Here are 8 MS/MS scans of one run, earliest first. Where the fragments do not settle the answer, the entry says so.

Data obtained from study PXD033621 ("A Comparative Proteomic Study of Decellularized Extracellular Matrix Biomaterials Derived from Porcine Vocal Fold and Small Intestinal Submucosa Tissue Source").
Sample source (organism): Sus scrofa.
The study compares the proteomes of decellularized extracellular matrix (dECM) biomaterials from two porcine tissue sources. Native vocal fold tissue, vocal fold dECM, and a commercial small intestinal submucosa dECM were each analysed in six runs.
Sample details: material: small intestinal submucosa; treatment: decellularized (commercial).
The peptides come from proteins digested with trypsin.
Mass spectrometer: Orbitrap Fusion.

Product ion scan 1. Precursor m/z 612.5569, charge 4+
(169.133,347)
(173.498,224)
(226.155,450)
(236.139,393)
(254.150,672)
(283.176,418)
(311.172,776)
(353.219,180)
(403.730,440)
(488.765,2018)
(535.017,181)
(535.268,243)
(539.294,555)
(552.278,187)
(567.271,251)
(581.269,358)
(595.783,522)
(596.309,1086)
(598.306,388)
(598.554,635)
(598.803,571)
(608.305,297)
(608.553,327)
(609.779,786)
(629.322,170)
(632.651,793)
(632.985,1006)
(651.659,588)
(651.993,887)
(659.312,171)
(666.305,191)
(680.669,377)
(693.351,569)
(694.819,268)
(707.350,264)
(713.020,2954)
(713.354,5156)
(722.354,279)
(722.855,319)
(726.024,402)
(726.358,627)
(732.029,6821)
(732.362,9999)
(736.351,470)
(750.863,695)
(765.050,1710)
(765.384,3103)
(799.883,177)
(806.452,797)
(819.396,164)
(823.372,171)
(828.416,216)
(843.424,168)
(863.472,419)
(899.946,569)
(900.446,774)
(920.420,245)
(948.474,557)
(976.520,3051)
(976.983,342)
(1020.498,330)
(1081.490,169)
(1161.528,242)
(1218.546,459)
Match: GPVGPSGPP(ox)GKDGASGHP(ox)GPIGPP(ox)GPR - fair
Fragment annotation:
(169.133,347) <unknown>
(173.498,224) <unknown>
(226.155,450) <a_3>
(236.139,393) <b_3-H2O>
(254.150,672) <b_3>
(283.176,418) <a_4>
(311.172,776) <b_4>
(353.219,180) <unknown>
(403.730,440) <y_8++>
(488.765,2018) <y_10++>
(535.017,181) <unknown>
(535.268,243) <unknown>
(539.294,555) <y_5>
(552.278,187) <b_7>
(567.271,251) <unknown>
(581.269,358) <unknown>
(595.783,522) <unknown>
(596.309,1086) <unknown>
(598.306,388) <y_26++++>
(598.554,635) <y_26++++ isotope>
(598.803,571) <y_26++++ 2nd isotope>
(608.305,297) <p-NH3++++>
(608.553,327) <p-NH3++++ isotope>
(609.779,786) <unknown>
(629.322,170) <y_13++>
(632.651,793) <y_20+++>
(632.985,1006) <y_20+++ isotope>
(651.659,588) <y_21+++>
(651.993,887) <y_21+++ isotope>
(659.312,171) <b_16-NH3++>
(666.305,191) <unknown>
(680.669,377) <y_22+++>
(693.351,569) <y_15++>
(694.819,268) <unknown>
(707.350,264) <unknown>
(713.020,2954) <y_23+++>
(713.354,5156) <y_23+++ isotope>
(722.354,279) <unknown>
(722.855,319) <unknown>
(726.024,402) <b_25+++>
(726.358,627) <b_25+++ isotope>
(732.029,6821) <y_24+++>
(732.362,9999) <y_24+++ isotope>
(736.351,470) <b_17++>
(750.863,695) <y_16++>
(765.050,1710) <y_25+++>
(765.384,3103) <y_25+++ isotope>
(799.883,177) <unknown>
(806.452,797) <y_8>
(819.396,164) <b_10>
(823.372,171) <unknown>
(828.416,216) <unknown>
(843.424,168) <y_18++>
(863.472,419) <y_9>
(899.946,569) <y_19++>
(900.446,774) <y_19++ isotope>
(920.420,245) <unknown>
(948.474,557) <y_20++>
(976.520,3051) <y_10>
(976.983,342) <y_21++>
(1020.498,330) <y_22++>
(1081.490,169) <unknown>
(1161.528,242) <unknown>
(1218.546,459) <unknown>

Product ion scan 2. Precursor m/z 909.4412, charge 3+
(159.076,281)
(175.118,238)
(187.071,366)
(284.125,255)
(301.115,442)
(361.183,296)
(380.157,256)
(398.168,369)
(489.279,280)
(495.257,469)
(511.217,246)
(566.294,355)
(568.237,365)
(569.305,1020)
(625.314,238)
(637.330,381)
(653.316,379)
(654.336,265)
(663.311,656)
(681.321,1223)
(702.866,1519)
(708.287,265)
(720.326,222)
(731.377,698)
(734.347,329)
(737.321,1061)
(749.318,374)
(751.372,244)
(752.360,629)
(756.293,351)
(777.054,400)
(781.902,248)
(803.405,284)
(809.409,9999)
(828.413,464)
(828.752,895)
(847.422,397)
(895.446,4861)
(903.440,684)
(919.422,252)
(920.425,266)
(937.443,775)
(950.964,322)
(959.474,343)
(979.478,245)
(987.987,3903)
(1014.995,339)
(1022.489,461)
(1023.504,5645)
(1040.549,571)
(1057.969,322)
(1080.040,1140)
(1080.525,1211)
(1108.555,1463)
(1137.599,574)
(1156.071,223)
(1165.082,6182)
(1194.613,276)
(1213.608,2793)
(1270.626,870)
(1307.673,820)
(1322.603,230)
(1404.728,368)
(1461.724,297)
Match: GEGGPP(ox)GIAGQP(ox)GGTGPP(ox)GPP(ox)GPQGVKGER - fair
Fragment annotation:
(159.076,281) <a_2>
(175.118,238) <y_1>
(187.071,366) <b_2>
(284.125,255) <unknown>
(301.115,442) <b_4>
(361.183,296) <y_3>
(380.157,256) <b_5-H2O>
(398.168,369) <b_5>
(489.279,280) <y_4>
(495.257,469) <unknown>
(511.217,246) <b_6>
(566.294,355) <unknown>
(568.237,365) <b_7>
(569.305,1020) <y_11++>
(625.314,238) <unknown>
(637.330,381) <unknown>
(653.316,379) <unknown>
(654.336,265) <y_13++>
(663.311,656) <b_8-H2O>
(681.321,1223) <b_8>
(702.866,1519) <y_14++>
(708.287,265) <unknown>
(720.326,222) <unknown>
(731.377,698) <y_15++>
(734.347,329) <b_9-H2O>
(737.321,1061) <unknown>
(749.318,374) <unknown>
(751.372,244) <unknown>
(752.360,629) <b_9>
(756.293,351) <unknown>
(777.054,400) <unknown>
(781.902,248) <y_16++>
(803.405,284) <unknown>
(809.409,9999) <unknown>
(828.413,464) <y_27+++>
(828.752,895) <y_27+++ isotope>
(847.422,397) <y_28+++>
(895.446,4861) <y_19++>
(903.440,684) <p-H2O+++>
(919.422,252) <b_11-H2O>
(920.425,266) <b_11-H2O isotope>
(937.443,775) <b_11>
(950.964,322) <y_20-NH3++>
(959.474,343) <y_20++>
(979.478,245) <y_21-NH3++>
(987.987,3903) <y_21++>
(1014.995,339) <y_22-NH3++>
(1022.489,461) <unknown>
(1023.504,5645) <y_22++>
(1040.549,571) <y_10>
(1057.969,322) <unknown>
(1080.040,1140) <y_23++>
(1080.525,1211) <unknown>
(1108.555,1463) <y_24++>
(1137.599,574) <y_11>
(1156.071,223) <y_25-H2O++>
(1165.082,6182) <y_25++>
(1194.613,276) <y_12>
(1213.608,2793) <y_26++>
(1270.626,870) <y_28++>
(1307.673,820) <y_13>
(1322.603,230) <b_16>
(1404.728,368) <y_14>
(1461.724,297) <unknown>

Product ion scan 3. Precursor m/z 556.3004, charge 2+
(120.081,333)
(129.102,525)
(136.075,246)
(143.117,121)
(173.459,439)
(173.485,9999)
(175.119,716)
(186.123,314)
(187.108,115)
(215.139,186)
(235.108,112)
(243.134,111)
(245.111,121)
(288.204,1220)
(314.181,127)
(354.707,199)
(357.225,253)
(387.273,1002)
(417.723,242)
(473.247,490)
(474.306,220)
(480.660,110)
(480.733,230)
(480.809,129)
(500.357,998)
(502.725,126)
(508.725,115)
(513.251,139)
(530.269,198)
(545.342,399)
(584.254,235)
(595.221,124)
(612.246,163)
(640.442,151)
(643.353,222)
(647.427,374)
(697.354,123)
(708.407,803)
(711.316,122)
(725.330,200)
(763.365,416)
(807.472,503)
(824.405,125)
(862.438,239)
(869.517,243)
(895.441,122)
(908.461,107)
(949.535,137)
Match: GKQC(triox)FLVLR - good
Mods: trioxidation on C4; Intensity explained: 25%; Residues whose order the peaks leave open: G1-K2
Fragment annotation:
(120.081,333) <immonium F>
(129.102,525) <unknown>
(136.075,246) <unknown>
(143.117,121) <unknown>
(173.459,439) <unknown>
(173.485,9999) <unknown>
(175.119,716) <y_1>
(186.123,314) <b_2>
(187.108,115) <unknown>
(215.139,186) <unknown>
(235.108,112) <unknown>
(243.134,111) <unknown>
(245.111,121) <unknown>
(288.204,1220) <y_2>
(314.181,127) <b_3>
(354.707,199) <unknown>
(357.225,253) <unknown>
(387.273,1002) <y_3>
(417.723,242) <unknown>
(473.247,490) <unknown>
(474.306,220) <unknown>
(480.660,110) <unknown>
(480.733,230) <unknown>
(480.809,129) <unknown>
(500.357,998) <y_4>
(502.725,126) <unknown>
(508.725,115) <unknown>
(513.251,139) <unknown>
(530.269,198) <unknown>
(545.342,399) <unknown>
(584.254,235) <a_5>
(595.221,124) <b_5-NH3>
(612.246,163) <b_5>
(640.442,151) <unknown>
(643.353,222) <unknown>
(647.427,374) <y_5>
(697.354,123) <unknown>
(708.407,803) <unknown>
(711.316,122) <unknown>
(725.330,200) <b_6>
(763.365,416) <unknown>
(807.472,503) <unknown>
(824.405,125) <b_7>
(862.438,239) <unknown>
(869.517,243) <unknown>
(895.441,122) <unknown>
(908.461,107) <unknown>
(949.535,137) <unknown>

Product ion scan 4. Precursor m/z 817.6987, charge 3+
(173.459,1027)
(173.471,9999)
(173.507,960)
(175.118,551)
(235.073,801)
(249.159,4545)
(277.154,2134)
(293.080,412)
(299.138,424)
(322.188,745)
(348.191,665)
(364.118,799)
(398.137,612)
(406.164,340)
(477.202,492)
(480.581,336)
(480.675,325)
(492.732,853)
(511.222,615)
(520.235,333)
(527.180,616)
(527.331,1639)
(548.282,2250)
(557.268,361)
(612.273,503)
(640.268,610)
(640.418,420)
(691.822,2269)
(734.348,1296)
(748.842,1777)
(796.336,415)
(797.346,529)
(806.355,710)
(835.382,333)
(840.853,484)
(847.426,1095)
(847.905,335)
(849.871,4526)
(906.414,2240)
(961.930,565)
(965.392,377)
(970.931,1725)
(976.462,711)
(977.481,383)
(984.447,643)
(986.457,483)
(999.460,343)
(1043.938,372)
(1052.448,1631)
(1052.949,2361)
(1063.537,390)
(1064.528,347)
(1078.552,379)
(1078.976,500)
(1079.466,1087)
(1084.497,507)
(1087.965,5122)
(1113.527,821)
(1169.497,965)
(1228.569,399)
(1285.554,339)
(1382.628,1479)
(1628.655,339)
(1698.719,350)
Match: IYAM(diox)EISDNPGDHELGEPEFR - good
Mods: dioxidation on M4; Intensity explained: 70%; Residues whose order the peaks leave open: P10-G11, G16-E17, P18-E19
Fragment annotation:
(173.459,1027) <unknown>
(173.471,9999) <unknown>
(173.507,960) <unknown>
(175.118,551) <y_1>
(235.073,801) <AM(diox) internal>
(249.159,4545) <a_2>
(277.154,2134) <b_2>
(293.080,412) <M(diox)E internal>
(299.138,424) <unknown>
(322.188,745) <y_2>
(348.191,665) <b_3>
(364.118,799) <AM(diox)E internal>
(398.137,612) <YAM(diox) internal>
(406.164,340) <M(diox)EI internal>
(477.202,492) <AM(diox)EI internal>
(480.581,336) <unknown>
(480.675,325) <unknown>
(492.732,853) <unknown>
(511.222,615) <b_4>
(520.235,333) <unknown>
(527.180,616) <YAM(diox)E internal>
(527.331,1639) <unknown>
(548.282,2250) <y_4>
(557.268,361) <y_9++>
(612.273,503) <a_5>
(640.268,610) <b_5>
(640.418,420) <unknown>
(691.822,2269) <y_12++>
(734.348,1296) <y_6>
(748.842,1777) <y_13++>
(796.336,415) <unknown>
(797.346,529) <y_14-H2O++>
(806.355,710) <y_14++>
(835.382,333) <unknown>
(840.853,484) <y_15-H2O++>
(847.426,1095) <y_7>
(847.905,335) <unknown>
(849.871,4526) <y_15++>
(906.414,2240) <y_16++>
(961.930,565) <y_17-H2O++>
(965.392,377) <unknown>
(970.931,1725) <y_17++>
(976.462,711) <y_8>
(977.481,383) <unknown>
(984.447,643) <unknown>
(986.457,483) <unknown>
(999.460,343) <unknown>
(1043.938,372) <y_18-NH3++>
(1052.448,1631) <y_18++>
(1052.949,2361) <y_18++ isotope>
(1063.537,390) <unknown>
(1064.528,347) <unknown>
(1078.552,379) <unknown>
(1078.976,500) <y_19-H2O++>
(1079.466,1087) <y_19-NH3++>
(1084.497,507) <unknown>
(1087.965,5122) <y_19++>
(1113.527,821) <y_9>
(1169.497,965) <y_20++>
(1228.569,399) <y_10>
(1285.554,339) <unknown>
(1382.628,1479) <y_12>
(1628.655,339) <unknown>
(1698.719,350) <y_15>

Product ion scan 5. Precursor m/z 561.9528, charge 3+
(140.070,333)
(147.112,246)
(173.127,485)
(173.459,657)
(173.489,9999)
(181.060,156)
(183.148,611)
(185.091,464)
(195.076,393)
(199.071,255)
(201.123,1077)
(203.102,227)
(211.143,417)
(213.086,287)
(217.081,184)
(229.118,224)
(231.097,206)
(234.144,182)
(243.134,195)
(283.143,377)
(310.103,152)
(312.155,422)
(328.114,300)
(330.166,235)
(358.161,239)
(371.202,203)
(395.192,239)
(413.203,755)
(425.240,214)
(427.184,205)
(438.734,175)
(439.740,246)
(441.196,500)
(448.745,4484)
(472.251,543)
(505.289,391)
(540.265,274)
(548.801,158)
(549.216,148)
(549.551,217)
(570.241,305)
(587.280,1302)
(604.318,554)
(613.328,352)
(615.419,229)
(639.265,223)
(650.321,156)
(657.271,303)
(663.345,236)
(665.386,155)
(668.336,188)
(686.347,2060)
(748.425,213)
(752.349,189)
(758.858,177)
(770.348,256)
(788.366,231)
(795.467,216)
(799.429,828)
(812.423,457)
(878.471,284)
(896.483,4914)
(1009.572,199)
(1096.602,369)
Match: ETN(deam)LESLPLVDTHSK - firm
Mods: deamidation on N3; Intensity explained: 60%; Residues whose order the peaks leave open: E1-T2, N3-L4
Fragment annotation:
(140.070,333) <unknown>
(147.112,246) <y_1>
(173.127,485) <SL-CO internal>
(173.459,657) <unknown>
(173.489,9999) <unknown>
(181.060,156) <unknown>
(183.148,611) <LP-CO internal>
(185.091,464) <unknown>
(195.076,393) <unknown>
(199.071,255) <TN(deam)-H2O internal>
(201.123,1077) <SL internal>
(203.102,227) <a_2>
(211.143,417) <LP internal>
(213.086,287) <b_2-H2O>
(217.081,184) <TN(deam) internal>
(229.118,224) <N(deam)L internal>
(231.097,206) <b_2>
(234.144,182) <y_2>
(243.134,195) <LE internal>
(283.143,377) <unknown>
(310.103,152) <unknown>
(312.155,422) <TN(deam)L-H2O internal>
(328.114,300) <b_3-H2O>
(330.166,235) <TN(deam)L internal>
(358.161,239) <N(deam)LE internal>
(371.202,203) <y_3>
(395.192,239) <unknown>
(413.203,755) <unknown>
(425.240,214) <PLVD internal>
(427.184,205) <unknown>
(438.734,175) <unknown>
(439.740,246) <y_8-H2O++>
(441.196,500) <b_4-H2O>
(448.745,4484) <y_8++>
(472.251,543) <y_4>
(505.289,391) <y_9++>
(540.265,274) <unknown>
(548.801,158) <y_10++>
(549.216,148) <unknown>
(549.551,217) <unknown>
(570.241,305) <b_5-H2O>
(587.280,1302) <y_5>
(604.318,554) <y_11-H2O++>
(613.328,352) <y_11++>
(615.419,229) <unknown>
(639.265,223) <unknown>
(650.321,156) <unknown>
(657.271,303) <b_6-H2O>
(663.345,236) <PLVDTH internal>
(665.386,155) <unknown>
(668.336,188) <y_6-H2O>
(686.347,2060) <y_6>
(748.425,213) <unknown>
(752.349,189) <unknown>
(758.858,177) <unknown>
(770.348,256) <b_7-H2O>
(788.366,231) <b_7>
(795.467,216) <unknown>
(799.429,828) <y_7>
(812.423,457) <unknown>
(878.471,284) <y_8-H2O>
(896.483,4914) <y_8>
(1009.572,199) <y_9>
(1096.602,369) <y_10>

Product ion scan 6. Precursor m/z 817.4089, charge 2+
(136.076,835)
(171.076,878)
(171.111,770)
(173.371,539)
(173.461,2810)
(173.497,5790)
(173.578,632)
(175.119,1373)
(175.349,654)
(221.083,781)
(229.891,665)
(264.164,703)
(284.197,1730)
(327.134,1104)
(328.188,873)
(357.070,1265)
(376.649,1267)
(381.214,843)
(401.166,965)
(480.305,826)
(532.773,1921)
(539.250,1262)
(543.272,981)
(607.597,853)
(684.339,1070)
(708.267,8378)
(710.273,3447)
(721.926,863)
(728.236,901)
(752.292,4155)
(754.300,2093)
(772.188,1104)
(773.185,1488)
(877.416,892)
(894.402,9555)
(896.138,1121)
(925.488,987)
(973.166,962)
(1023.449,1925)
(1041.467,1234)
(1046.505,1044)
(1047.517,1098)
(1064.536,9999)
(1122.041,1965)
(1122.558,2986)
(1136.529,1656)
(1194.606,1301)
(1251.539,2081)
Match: AVLVDLEP(ox)GTM(ox)DSVR - fair
Fragment annotation:
(136.076,835) <unknown>
(171.076,878) <unknown>
(171.111,770) <b_2>
(173.371,539) <unknown>
(173.461,2810) <unknown>
(173.497,5790) <unknown>
(173.578,632) <unknown>
(175.119,1373) <y_1>
(175.349,654) <unknown>
(221.083,781) <unknown>
(229.891,665) <unknown>
(264.164,703) <unknown>
(284.197,1730) <b_3>
(327.134,1104) <unknown>
(328.188,873) <LVD internal>
(357.070,1265) <unknown>
(376.649,1267) <unknown>
(381.214,843) <unknown>
(401.166,965) <EP(ox)GT internal>
(480.305,826) <unknown>
(532.773,1921) <unknown>
(539.250,1262) <unknown>
(543.272,981) <unknown>
(607.597,853) <unknown>
(684.339,1070) <unknown>
(708.267,8378) <unknown>
(710.273,3447) <unknown>
(721.926,863) <unknown>
(728.236,901) <unknown>
(752.292,4155) <unknown>
(754.300,2093) <unknown>
(772.188,1104) <unknown>
(773.185,1488) <unknown>
(877.416,892) <unknown>
(894.402,9555) <y_8>
(896.138,1121) <unknown>
(925.488,987) <unknown>
(973.166,962) <unknown>
(1023.449,1925) <y_9>
(1041.467,1234) <unknown>
(1046.505,1044) <unknown>
(1047.517,1098) <unknown>
(1064.536,9999) <unknown>
(1122.041,1965) <unknown>
(1122.558,2986) <unknown>
(1136.529,1656) <y_10>
(1194.606,1301) <unknown>
(1251.539,2081) <y_11>

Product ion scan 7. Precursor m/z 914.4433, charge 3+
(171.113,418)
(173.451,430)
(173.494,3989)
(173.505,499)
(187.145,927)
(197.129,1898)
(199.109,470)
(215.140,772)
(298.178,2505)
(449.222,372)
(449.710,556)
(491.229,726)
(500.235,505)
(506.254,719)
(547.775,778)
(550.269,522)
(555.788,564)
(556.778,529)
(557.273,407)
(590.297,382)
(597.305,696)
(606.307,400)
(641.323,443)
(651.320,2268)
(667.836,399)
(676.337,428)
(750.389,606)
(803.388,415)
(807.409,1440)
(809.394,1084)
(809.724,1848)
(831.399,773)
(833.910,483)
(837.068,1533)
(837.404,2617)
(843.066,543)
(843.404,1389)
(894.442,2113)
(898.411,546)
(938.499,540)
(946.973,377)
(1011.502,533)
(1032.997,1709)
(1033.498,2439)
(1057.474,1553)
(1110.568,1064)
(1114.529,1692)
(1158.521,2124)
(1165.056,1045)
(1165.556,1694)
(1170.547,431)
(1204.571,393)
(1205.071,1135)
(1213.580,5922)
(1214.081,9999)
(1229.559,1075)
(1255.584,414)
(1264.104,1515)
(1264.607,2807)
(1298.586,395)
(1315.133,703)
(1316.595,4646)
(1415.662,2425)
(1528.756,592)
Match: LTTPTYGDLNHLVSATM(diox)SGVTTC(cm)LR - good
Mods: dioxidation on M17 and carboxymethylation on C23; Intensity explained: 56%; Residues whose order the peaks leave open: L1-T2, G7-D8, L9-H11, C23-R25
Fragment annotation:
(171.113,418) <TP-CO internal>
(173.451,430) <unknown>
(173.494,3989) <unknown>
(173.505,499) <unknown>
(187.145,927) <a_2>
(197.129,1898) <b_2-H2O>
(199.109,470) <TP internal>
(215.140,772) <b_2>
(298.178,2505) <b_3-H2O>
(449.222,372) <y_3>
(449.710,556) <unknown>
(491.229,726) <unknown>
(500.235,505) <unknown>
(506.254,719) <unknown>
(547.775,778) <unknown>
(550.269,522) <y_4>
(555.788,564) <unknown>
(556.778,529) <unknown>
(557.273,407) <unknown>
(590.297,382) <unknown>
(597.305,696) <unknown>
(606.307,400) <unknown>
(641.323,443) <unknown>
(651.320,2268) <y_5>
(667.836,399) <unknown>
(676.337,428) <unknown>
(750.389,606) <y_6>
(803.388,415) <unknown>
(807.409,1440) <y_7>
(809.394,1084) <y_22+++>
(809.724,1848) <y_22+++ isotope>
(831.399,773) <b_8-H2O>
(833.910,483) <unknown>
(837.068,1533) <unknown>
(837.404,2617) <unknown>
(843.066,543) <y_23+++>
(843.404,1389) <y_23+++ isotope>
(894.442,2113) <y_8>
(898.411,546) <unknown>
(938.499,540) <unknown>
(946.973,377) <y_17++>
(1011.502,533) <unknown>
(1032.997,1709) <y_19++>
(1033.498,2439) <y_19++ isotope>
(1057.474,1553) <y_9>
(1110.568,1064) <unknown>
(1114.529,1692) <y_20++>
(1158.521,2124) <y_10>
(1165.056,1045) <y_21++>
(1165.556,1694) <y_21++ isotope>
(1170.547,431) <unknown>
(1204.571,393) <y_22-H2O++>
(1205.071,1135) <y_22-NH3++>
(1213.580,5922) <unknown>
(1214.081,9999) <unknown>
(1229.559,1075) <y_11>
(1255.584,414) <y_23-NH3++>
(1264.104,1515) <y_23++>
(1264.607,2807) <y_23++ isotope>
(1298.586,395) <y_12-H2O>
(1315.133,703) <unknown>
(1316.595,4646) <y_12>
(1415.662,2425) <y_13>
(1528.756,592) <y_14>

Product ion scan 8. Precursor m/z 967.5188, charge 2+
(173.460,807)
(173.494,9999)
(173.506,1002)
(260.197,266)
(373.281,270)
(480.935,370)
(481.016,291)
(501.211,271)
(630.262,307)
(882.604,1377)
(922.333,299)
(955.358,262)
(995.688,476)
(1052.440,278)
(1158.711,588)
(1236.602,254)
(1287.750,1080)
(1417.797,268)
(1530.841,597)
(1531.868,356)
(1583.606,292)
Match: FGAQNEEM(diox)LPSILVLLK - tentative
Fragment annotation:
(173.460,807) <unknown>
(173.494,9999) <unknown>
(173.506,1002) <unknown>
(260.197,266) <y_2>
(373.281,270) <y_3>
(480.935,370) <unknown>
(481.016,291) <unknown>
(501.211,271) <b_5-NH3>
(630.262,307) <b_6-NH3>
(882.604,1377) <y_8>
(922.333,299) <b_8-NH3>
(955.358,262) <unknown>
(995.688,476) <y_9>
(1052.440,278) <b_9>
(1158.711,588) <y_10>
(1236.602,254) <unknown>
(1287.750,1080) <y_11>
(1417.797,268) <unknown>
(1530.841,597) <y_13>
(1531.868,356) <unknown>
(1583.606,292) <unknown>